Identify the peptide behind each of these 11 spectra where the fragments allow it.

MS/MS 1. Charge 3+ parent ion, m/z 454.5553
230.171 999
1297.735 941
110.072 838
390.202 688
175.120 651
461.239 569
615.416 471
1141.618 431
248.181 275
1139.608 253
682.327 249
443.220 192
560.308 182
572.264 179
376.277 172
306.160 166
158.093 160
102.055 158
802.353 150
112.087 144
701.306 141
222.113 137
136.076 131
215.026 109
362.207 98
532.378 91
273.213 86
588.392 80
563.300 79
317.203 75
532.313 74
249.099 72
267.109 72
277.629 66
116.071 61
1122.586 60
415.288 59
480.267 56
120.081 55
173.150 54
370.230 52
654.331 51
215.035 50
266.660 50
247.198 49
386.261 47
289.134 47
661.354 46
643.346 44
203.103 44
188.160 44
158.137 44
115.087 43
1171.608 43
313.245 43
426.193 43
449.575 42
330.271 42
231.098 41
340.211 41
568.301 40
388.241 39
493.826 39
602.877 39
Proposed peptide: (tmt)-C(cam)AVTEEHMR
Confidence: 99%
Mass error: +0.8 ppm; Bonds covered: 8 of 8; Organism: Homo sapiens
Explained peaks: 102.06 is E immonium; 110.07 is H immonium; 112.09 is R-NH3 immonium; 158.09 is y(1)-NH3; 175.12 is y(1); 203.10 is int TE-CO; 222.11 is y(3)++; 230.17 is intact tag; 231.10 is int TE; 249.10 is int EH-H2O; 267.11 is int EH; 277.63 is y(4)-H2O++; 289.13 is y(2)-NH3; 306.16 is y(2); 362.21 is a(1); 390.20 is b(1); 426.19 is y(3)-NH3; 443.22 is y(3); 461.24 is b(2); 532.31 is a(3); 560.31 is b(3); 572.26 is y(4); 643.35 is b(4)-H2O; 661.35 is b(4); 701.31 is y(5); 802.35 is y(6)

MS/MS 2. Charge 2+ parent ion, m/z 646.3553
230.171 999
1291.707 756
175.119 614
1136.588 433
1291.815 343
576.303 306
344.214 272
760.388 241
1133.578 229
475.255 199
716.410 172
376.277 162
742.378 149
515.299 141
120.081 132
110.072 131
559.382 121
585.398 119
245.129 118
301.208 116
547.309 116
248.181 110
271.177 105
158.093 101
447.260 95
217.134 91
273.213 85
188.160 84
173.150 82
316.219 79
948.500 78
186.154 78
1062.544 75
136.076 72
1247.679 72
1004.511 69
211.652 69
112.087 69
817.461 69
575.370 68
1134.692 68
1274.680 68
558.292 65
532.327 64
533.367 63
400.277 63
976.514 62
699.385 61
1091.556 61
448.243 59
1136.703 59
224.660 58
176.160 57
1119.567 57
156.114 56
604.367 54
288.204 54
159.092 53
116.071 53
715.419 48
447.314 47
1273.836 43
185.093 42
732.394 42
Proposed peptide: (tmt)-NMTPSPFLR
Confidence: 99%
Mass error: +0.2 ppm; Bonds covered: 6 of 8; Organism: Homo sapiens
Explained peaks: 112.09 is R-NH3 immonium; 120.08 is F immonium; 158.09 is y(1)-NH3; 175.12 is y(1); 230.17 is intact tag; 271.18 is y(2)-NH3; 288.20 is y(2); 316.22 is a(1); 344.21 is b(1); 447.26 is a(2); 475.26 is b(2); 515.30 is y(4)-NH3; 532.33 is y(4); 558.29 is b(3)-H2O; 576.30 is b(3); 699.39 is y(6)-NH3; 716.41 is y(6); 732.39 is a(5); 742.38 is b(5)-H2O; 760.39 is b(5); 817.46 is y(7); 948.50 is y(8); 976.51 is a(7); 1004.51 is b(7); 1291.71 is p

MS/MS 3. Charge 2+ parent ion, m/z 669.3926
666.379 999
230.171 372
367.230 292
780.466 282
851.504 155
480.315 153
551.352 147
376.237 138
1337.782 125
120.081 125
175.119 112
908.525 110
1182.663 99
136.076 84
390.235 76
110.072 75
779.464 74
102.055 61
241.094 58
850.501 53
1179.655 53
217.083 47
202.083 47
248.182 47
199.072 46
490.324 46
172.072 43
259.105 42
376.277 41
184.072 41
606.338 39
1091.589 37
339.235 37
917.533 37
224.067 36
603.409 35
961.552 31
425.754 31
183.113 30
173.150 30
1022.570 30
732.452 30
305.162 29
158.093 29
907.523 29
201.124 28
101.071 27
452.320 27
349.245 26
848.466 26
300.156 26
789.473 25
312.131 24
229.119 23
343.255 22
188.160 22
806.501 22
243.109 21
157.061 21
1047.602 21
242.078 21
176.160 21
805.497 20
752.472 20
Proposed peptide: (tmt)-FLLEGQVFR
Confidence: 90%
Mass error: +0.0 ppm; Bonds covered: 7 of 8; Organism: Homo sapiens
Explained peaks: 101.07 is Q immonium; 102.06 is E immonium; 120.08 is F immonium; 158.09 is y(1)-NH3; 175.12 is y(1); 230.17 is intact tag; 305.16 is y(2)-NH3; 349.25 is a(1); 490.32 is b(2); 603.41 is b(3); 606.34 is y(5); 732.45 is b(4); 789.47 is b(5); 848.47 is y(7); 917.53 is b(6); 961.55 is y(8); 1337.78 is p

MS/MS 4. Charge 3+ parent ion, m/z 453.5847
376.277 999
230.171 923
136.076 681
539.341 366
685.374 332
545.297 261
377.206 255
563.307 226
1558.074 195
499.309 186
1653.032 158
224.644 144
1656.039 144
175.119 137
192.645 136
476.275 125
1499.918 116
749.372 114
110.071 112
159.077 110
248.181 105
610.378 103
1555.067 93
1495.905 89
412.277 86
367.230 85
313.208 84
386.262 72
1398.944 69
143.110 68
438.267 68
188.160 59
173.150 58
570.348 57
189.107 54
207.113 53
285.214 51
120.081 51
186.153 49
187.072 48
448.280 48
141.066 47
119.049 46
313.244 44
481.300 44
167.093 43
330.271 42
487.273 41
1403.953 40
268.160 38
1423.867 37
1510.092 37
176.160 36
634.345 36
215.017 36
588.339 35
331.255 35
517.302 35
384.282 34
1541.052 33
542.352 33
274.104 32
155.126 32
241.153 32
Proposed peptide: (tmt)-M(ox)VSADAYK(tmt)
Confidence: 99%
Mass error: +0.4 ppm; Bonds covered: 7 of 7; Organism: Homo sapiens
Explained peaks: 136.08 is Y immonium; 230.17 is intact tag; 274.10 is int SAD; 376.28 is y(1); 377.21 is b(1); 412.28 is b(2)-CH4SO; 448.28 is a(2); 476.28 is b(2); 499.31 is b(3)-CH4SO; 539.34 is y(2); 545.30 is b(3)-H2O; 563.31 is b(3); 570.35 is b(4)-CH4SO; 610.38 is y(3); 634.35 is b(4); 685.37 is b(5)-CH4SO; 749.37 is b(5)

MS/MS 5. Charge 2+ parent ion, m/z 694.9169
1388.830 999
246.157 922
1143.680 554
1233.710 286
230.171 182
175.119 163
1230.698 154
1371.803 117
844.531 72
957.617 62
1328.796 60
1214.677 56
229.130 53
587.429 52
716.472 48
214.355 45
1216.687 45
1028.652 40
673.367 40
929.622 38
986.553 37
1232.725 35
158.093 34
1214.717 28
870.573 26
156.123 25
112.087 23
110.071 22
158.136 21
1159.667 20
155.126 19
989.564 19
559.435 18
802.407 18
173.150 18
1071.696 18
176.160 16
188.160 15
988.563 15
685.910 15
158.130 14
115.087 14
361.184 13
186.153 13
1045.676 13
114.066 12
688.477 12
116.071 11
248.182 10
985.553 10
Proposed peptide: (tmt)-K(tmt)EQLADAR
Confidence: 99%
Mass error: +0.2 ppm; Bonds covered: 7 of 7; Organism: Homo sapiens
Explained peaks: 112.09 is R-NH3 immonium; 158.09 is y(1)-NH3; 175.12 is y(1); 229.13 is y(2)-NH3; 230.17 is intact tag; 246.16 is y(2); 361.18 is y(3); 559.44 is a(1); 587.43 is b(1); 673.37 is y(6); 685.91 is p-H2O++; 688.48 is a(2); 716.47 is b(2); 802.41 is y(7); 844.53 is b(3); 929.62 is a(4); 957.62 is b(4); 1028.65 is b(5); 1143.68 is b(6); 1214.72 is b(7); 1388.83 is p

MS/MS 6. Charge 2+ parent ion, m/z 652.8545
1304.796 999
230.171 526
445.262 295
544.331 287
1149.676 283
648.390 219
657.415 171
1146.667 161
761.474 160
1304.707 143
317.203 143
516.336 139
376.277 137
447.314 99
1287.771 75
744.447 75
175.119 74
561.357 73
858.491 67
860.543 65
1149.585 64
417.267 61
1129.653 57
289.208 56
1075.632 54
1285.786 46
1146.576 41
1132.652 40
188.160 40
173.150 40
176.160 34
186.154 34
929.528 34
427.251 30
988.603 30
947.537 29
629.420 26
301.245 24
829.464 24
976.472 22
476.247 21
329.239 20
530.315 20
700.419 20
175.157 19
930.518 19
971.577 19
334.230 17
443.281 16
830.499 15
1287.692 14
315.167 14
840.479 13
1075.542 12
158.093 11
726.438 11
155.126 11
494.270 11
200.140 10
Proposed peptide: (tmt)-VNSLGETAER
Confidence: 90%
Mass error: +0.7 ppm; Bonds covered: 7 of 9; Organism: Homo sapiens
Explained peaks: 158.09 is y(1)-NH3; 175.12 is y(1); 230.17 is intact tag; 301.25 is a(1); 329.24 is b(1); 443.28 is b(2); 476.25 is y(4); 530.32 is b(3); 700.42 is b(5); 829.46 is b(6); 930.52 is b(7); 976.47 is y(9); 1304.71 is p

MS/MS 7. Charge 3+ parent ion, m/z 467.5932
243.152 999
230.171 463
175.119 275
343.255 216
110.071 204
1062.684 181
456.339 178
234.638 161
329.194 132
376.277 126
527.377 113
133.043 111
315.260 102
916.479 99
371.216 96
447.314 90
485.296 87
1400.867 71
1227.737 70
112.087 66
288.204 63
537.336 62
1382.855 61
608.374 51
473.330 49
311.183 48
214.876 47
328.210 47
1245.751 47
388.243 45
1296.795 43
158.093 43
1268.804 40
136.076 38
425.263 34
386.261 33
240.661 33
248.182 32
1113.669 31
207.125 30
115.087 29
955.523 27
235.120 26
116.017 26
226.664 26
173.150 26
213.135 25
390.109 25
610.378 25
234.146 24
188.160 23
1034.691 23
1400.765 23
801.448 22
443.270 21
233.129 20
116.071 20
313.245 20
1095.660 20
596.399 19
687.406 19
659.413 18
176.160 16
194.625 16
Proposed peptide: (tmt)-ILAC(cam)NDPGRR
Confidence: 99%
Mass error: +1.5 ppm; Bonds covered: 8 of 9; Organism: Homo sapiens
Explained peaks: 112.09 is R-NH3 immonium; 133.04 is C(cam) immonium; 158.09 is y(1)-NH3; 175.12 is y(1); 194.63 is y(3)++; 230.17 is intact tag; 234.64 is y(4)-NH3++; 243.15 is y(4)++; 311.18 is int PGR; 315.26 is a(1); 343.26 is b(1); 371.22 is y(3)-NH3; 388.24 is y(3); 390.11 is int C(cam)ND; 456.34 is b(2); 485.30 is y(4); 527.38 is b(3); 659.41 is a(4); 687.41 is b(4); 801.45 is b(5); 916.48 is b(6); 1400.77 is p

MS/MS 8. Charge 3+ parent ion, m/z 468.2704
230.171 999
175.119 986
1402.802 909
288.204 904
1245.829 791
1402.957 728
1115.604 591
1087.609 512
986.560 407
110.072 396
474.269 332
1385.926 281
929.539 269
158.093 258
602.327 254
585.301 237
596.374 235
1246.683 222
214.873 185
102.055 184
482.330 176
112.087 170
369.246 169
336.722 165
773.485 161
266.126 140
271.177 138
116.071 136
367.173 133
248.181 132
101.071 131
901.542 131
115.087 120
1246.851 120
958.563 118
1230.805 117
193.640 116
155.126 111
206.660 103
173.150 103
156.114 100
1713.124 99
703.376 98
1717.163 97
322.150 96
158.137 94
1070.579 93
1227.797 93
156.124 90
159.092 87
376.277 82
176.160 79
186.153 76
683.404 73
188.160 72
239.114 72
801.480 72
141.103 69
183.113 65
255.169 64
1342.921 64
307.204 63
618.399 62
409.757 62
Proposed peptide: (tmt)-RLNSTQGEIR
Confidence: 99%
Mass error: +0.2 ppm; Bonds covered: 8 of 9; Organism: Homo sapiens
Explained peaks: 101.07 is Q immonium; 102.06 is E immonium; 112.09 is R-NH3 immonium; 158.09 is y(1)-NH3; 175.12 is y(1); 193.64 is b(1)++; 230.17 is intact tag; 271.18 is y(2)-NH3; 288.20 is y(2); 307.20 is b(3)++; 474.27 is y(4); 482.33 is b(2)-NH3; 585.30 is y(5)-NH3; 596.37 is b(3)-NH3; 602.33 is y(5); 683.40 is b(4)-NH3; 703.38 is y(6); 773.49 is a(5); 801.48 is b(5); 901.54 is a(6); 929.54 is b(6); 958.56 is a(7); 986.56 is b(7); 1087.61 is a(8); 1115.60 is b(8); 1402.80 is p

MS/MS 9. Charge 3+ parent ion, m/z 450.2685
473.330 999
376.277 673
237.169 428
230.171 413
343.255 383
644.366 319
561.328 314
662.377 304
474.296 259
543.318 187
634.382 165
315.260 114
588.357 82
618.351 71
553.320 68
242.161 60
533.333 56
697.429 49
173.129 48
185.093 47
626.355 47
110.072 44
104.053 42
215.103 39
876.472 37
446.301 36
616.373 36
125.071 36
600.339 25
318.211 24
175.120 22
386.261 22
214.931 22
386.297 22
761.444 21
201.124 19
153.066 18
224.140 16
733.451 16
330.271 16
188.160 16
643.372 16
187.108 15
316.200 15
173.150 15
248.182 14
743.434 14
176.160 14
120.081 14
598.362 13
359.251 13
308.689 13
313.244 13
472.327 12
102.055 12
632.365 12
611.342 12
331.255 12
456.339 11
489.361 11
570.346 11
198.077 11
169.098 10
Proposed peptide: (tmt)-LMSTVDPK(tmt)
Confidence: 99%
Mass error: -0.1 ppm; Bonds covered: 7 of 7; Organism: Homo sapiens
Explained peaks: 104.05 is M immonium; 173.13 is int TV-CO; 187.11 is int VD-CO; 201.12 is int TV; 215.10 is int VD; 230.17 is intact tag; 237.17 is y(2)++; 315.26 is a(1); 343.26 is b(1); 359.25 is y(1)-NH3; 376.28 is y(1); 446.30 is a(2); 473.33 is y(2); 474.30 is b(2); 533.33 is a(3); 543.32 is b(3)-H2O; 561.33 is b(3); 570.35 is y(3)-H2O; 588.36 is y(3); 634.38 is a(4); 644.37 is b(4)-H2O; 662.38 is b(4); 733.45 is a(5); 743.43 is b(5)-H2O; 761.44 is b(5); 876.47 is b(6)

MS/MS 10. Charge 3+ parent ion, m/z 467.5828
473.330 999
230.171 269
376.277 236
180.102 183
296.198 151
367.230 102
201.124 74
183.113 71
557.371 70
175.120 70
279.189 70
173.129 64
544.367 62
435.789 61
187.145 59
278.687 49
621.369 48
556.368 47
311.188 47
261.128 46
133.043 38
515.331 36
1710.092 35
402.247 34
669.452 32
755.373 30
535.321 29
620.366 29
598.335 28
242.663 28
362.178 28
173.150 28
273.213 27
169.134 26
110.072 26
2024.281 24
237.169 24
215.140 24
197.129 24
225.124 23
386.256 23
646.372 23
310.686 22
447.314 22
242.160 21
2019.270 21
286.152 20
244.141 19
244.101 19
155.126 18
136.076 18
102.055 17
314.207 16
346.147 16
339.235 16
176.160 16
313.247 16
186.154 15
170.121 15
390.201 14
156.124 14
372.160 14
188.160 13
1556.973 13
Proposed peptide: (tmt)-HVC(cam)EMLVQR
Confidence: 90%
Mass error: -0.1 ppm; Bonds covered: 5 of 8; Organism: Homo sapiens
Explained peaks: 102.06 is E immonium; 110.07 is H immonium; 133.04 is C(cam) immonium; 175.12 is y(1); 230.17 is intact tag; 286.15 is y(2)-NH3; 339.24 is a(1); 367.23 is b(1); 402.25 is y(3); 515.33 is y(4); 598.34 is a(3); 646.37 is y(5); 755.37 is b(4)

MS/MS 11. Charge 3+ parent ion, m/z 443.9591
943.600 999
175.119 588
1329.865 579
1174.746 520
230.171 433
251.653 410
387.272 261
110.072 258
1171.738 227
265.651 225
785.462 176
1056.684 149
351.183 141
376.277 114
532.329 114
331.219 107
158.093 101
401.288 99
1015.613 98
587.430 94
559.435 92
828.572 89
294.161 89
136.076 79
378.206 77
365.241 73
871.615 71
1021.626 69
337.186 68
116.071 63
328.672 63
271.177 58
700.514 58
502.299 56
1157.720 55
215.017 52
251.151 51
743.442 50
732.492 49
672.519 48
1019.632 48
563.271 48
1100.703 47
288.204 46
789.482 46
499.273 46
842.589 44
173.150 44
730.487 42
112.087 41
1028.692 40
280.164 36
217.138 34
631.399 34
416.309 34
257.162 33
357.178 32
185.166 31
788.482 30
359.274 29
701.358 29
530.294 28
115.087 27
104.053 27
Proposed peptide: (tmt)-K(tmt)LQDLVR
Confidence: 50%
Not ruled out: (tmt)-K(tmt)IQDIVR (prob. 50%)
Leucine and isoleucine cannot be told apart here.
Explained peaks (first sequence): 112.09 is R-NH3 immonium; 158.09 is y(1)-NH3; 175.12 is y(1); 230.17 is intact tag; 251.65 is y(4)++; 257.16 is y(2)-NH3; 357.18 is int LQD; 387.27 is y(3); 502.30 is y(4); 559.44 is a(1); 587.43 is b(1); 672.52 is a(2); 700.51 is b(2); 743.44 is y(6); 828.57 is b(3); 943.60 is b(4); 1028.69 is a(5); 1056.68 is b(5); 1329.87 is p

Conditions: Sample organism: Homo sapiens. Peptides were produced with trypsin as the protease. The instrument was Q Exactive HF-X. Fragment m/z values are singly charged equivalents where a charge could be assigned, and as recorded otherwise.